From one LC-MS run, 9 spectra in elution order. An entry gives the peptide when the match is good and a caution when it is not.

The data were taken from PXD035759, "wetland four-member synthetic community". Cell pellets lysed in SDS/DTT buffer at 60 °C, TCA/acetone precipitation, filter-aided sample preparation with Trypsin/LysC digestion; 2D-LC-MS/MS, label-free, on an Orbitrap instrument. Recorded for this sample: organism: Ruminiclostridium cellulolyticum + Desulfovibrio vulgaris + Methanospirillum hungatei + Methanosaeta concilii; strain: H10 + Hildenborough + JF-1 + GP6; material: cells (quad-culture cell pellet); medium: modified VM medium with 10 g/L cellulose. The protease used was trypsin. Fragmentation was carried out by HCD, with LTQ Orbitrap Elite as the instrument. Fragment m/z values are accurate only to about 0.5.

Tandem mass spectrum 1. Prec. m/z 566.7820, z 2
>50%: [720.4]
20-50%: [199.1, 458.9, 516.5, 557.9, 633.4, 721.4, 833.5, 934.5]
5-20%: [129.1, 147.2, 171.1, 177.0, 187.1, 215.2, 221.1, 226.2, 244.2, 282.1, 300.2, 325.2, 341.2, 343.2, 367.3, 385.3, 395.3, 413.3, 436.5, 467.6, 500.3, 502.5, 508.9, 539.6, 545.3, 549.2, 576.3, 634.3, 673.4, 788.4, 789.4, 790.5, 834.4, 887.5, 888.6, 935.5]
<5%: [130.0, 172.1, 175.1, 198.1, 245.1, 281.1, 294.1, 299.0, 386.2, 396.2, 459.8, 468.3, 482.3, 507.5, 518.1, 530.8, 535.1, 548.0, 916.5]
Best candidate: TPTISGGESQR (confidence 95%)
Theoretical neutral mass: 1131.5520 Da | Residues whose order the peaks leave open: G7-Q10
Fragment assignments:
m/z 171.1: a2
m/z 175.1: y1
m/z 199.1: b2
m/z 282.1: b3-18
m/z 300.2: b3
m/z 385.3: a4
m/z 395.3: b4-18
m/z 413.3: b4
m/z 458.9: y9-18^2
m/z 482.3: b5-18
m/z 500.3: b5
m/z 516.5: y10^2
m/z 557.9: prec-18^2
m/z 576.3: y5
m/z 633.4: y6
m/z 634.3: y6 isotope
m/z 720.4: y7
m/z 721.4: y7 isotope
m/z 833.5: y8
m/z 834.4: y8 isotope
m/z 916.5: y9-18
m/z 934.5: y9
m/z 935.5: y9 isotope

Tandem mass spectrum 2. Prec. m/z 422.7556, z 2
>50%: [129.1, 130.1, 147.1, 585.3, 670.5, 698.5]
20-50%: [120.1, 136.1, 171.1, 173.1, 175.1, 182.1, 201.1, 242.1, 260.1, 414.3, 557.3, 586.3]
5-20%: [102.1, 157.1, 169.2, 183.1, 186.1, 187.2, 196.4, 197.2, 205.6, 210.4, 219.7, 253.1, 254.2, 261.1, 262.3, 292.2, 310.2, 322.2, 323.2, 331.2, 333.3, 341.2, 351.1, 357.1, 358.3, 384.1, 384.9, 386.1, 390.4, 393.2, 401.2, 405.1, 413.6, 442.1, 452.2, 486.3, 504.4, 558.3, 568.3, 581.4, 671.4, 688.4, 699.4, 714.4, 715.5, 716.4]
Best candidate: RPSPFLK (confidence 85%)
Theoretical neutral mass: 843.4967 Da | Residues whose order the peaks leave open: P4-F5
Fragment assignments:
m/z 120.1: imm(F)
m/z 129.1: a1
m/z 147.1: y1
m/z 254.2: b2
m/z 260.1: y2
m/z 341.2: b3
m/z 504.4: y4
m/z 568.3: b5-17
m/z 585.3: b5
m/z 586.3: b5 isotope
m/z 688.4: y6
m/z 698.5: b6
m/z 699.4: b6 isotope

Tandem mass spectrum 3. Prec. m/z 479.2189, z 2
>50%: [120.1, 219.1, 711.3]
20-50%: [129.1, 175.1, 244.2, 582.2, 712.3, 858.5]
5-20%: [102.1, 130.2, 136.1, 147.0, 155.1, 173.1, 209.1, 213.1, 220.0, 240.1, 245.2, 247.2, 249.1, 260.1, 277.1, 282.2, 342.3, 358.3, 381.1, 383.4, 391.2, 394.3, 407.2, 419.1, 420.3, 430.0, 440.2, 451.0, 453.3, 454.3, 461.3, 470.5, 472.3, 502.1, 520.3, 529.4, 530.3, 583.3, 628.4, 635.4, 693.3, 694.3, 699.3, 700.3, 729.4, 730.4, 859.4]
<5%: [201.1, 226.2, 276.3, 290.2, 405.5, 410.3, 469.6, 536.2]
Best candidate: VFEEYDR (confidence 95%)
Theoretical neutral mass: 956.4240 Da | Residues whose order the peaks leave open: none
Fragment assignments:
m/z 120.1: imm(F)
m/z 136.1: imm(Y)
m/z 175.1: y1
m/z 219.1: a2
m/z 247.2: b2
m/z 290.2: y2
m/z 358.3: b3-18
m/z 430.0: y6^2
m/z 453.3: y3
m/z 582.2: y4
m/z 583.3: y4 isotope
m/z 693.3: y5-18
m/z 711.3: y5
m/z 712.3: y5 isotope
m/z 858.5: y6
m/z 859.4: y6 isotope

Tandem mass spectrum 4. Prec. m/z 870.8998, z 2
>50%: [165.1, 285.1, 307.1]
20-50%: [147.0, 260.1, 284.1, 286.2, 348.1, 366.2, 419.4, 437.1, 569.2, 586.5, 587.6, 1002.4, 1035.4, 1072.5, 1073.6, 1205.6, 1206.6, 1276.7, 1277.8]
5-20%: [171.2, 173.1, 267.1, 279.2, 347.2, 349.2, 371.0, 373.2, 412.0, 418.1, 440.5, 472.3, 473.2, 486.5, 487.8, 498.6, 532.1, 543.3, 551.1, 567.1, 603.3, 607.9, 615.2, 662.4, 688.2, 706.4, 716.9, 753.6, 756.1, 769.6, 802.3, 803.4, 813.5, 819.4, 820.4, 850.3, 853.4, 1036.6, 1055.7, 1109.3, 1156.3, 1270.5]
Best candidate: not identified

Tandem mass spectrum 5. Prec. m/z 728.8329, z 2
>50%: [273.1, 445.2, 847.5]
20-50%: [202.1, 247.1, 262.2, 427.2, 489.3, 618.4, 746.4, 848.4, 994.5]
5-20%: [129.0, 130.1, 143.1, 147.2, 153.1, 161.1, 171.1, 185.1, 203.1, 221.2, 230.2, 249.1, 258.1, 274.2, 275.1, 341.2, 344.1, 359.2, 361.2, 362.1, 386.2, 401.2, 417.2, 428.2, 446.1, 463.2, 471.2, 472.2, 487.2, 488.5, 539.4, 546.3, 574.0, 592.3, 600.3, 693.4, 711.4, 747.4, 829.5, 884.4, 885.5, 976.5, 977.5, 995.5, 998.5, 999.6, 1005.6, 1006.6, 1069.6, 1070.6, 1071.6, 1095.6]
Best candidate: no peptide assigned

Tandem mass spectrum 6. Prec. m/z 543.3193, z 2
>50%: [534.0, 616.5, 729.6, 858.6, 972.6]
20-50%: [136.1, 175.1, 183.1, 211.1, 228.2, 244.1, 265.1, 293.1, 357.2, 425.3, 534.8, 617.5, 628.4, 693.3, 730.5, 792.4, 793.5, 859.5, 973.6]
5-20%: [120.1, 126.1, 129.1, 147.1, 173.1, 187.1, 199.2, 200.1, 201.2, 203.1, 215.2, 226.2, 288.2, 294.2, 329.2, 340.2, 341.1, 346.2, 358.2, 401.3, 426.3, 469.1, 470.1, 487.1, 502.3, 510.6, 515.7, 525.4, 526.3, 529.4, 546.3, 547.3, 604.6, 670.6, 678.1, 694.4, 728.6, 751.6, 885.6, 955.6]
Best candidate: INELSQLIR (confidence 99%)
Theoretical neutral mass: 1084.6241 Da | Residues whose order the peaks leave open: none
Fragment assignments:
m/z 175.1: y1
m/z 211.1: b2-17
m/z 228.2: b2
m/z 288.2: y2
m/z 329.2: a3
m/z 340.2: b3-17
m/z 357.2: b3
m/z 358.2: b3 isotope
m/z 401.3: y3
m/z 487.1: y8^2
m/z 529.4: y4
m/z 534.0: prec-18^2
m/z 616.5: y5
m/z 617.5: y5 isotope
m/z 729.6: y6
m/z 730.5: y6 isotope
m/z 858.6: y7
m/z 859.5: y7 isotope
m/z 955.6: y8-17
m/z 972.6: y8
m/z 973.6: y8 isotope

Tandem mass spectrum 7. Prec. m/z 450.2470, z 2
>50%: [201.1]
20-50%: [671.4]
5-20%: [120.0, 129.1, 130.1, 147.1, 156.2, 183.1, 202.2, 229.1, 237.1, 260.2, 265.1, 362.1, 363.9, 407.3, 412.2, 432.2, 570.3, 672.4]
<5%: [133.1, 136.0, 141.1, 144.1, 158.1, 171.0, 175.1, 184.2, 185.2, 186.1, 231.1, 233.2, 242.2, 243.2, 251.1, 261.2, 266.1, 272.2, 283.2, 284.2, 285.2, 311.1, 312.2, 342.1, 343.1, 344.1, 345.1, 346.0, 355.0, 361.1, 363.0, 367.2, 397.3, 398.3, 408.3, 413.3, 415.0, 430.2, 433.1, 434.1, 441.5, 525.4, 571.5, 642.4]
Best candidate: DITYFLK (confidence 80%)
Fragment assignments:
m/z 120.0: imm(F)
m/z 129.1: y1-18
m/z 136.0: imm(Y)
m/z 147.1: y1
m/z 201.1: a2
m/z 229.1: b2
m/z 242.2: y2-18
m/z 260.2: y2
m/z 407.3: y3
m/z 408.3: y3 isotope
m/z 570.3: y4
m/z 571.5: y4 isotope
m/z 671.4: y5
m/z 672.4: y5 isotope

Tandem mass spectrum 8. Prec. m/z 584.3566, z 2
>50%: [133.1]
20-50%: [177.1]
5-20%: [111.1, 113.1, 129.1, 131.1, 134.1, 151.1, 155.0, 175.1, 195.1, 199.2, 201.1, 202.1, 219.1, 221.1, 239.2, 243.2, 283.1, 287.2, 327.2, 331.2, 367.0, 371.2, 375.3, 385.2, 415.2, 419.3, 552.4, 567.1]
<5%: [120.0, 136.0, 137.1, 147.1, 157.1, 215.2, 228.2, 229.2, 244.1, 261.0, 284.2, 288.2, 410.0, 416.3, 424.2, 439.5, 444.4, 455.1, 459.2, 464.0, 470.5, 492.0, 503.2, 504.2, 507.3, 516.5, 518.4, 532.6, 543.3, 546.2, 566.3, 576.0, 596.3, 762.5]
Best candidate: no peptide assigned

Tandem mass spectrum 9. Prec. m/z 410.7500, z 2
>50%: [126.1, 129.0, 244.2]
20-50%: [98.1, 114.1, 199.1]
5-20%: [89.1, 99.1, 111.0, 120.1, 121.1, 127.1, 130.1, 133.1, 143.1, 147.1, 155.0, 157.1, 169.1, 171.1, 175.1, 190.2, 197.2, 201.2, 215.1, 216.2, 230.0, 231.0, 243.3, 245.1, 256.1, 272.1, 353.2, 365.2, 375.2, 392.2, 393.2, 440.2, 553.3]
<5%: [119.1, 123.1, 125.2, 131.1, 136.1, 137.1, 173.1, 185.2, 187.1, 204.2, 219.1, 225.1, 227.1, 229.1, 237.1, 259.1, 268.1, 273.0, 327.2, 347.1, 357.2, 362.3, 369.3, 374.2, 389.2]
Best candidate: no reliable match